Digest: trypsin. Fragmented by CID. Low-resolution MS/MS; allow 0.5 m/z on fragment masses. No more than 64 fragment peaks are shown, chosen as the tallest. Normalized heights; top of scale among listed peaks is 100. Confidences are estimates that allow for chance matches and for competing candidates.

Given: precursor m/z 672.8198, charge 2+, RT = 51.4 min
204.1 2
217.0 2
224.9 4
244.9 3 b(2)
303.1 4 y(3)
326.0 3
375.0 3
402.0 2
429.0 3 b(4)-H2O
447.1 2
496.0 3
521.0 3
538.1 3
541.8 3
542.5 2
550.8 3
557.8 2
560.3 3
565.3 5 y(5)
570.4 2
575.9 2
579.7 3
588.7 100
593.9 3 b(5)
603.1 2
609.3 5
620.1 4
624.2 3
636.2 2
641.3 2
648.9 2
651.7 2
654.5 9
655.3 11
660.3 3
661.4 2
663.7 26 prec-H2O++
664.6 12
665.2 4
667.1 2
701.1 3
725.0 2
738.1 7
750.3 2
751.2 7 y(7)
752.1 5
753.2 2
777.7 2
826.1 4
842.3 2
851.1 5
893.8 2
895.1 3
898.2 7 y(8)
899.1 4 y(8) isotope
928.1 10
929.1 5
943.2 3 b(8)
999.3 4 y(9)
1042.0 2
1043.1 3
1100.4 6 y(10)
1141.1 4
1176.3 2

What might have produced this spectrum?
DETTFDAYVVGK (confidence 99%)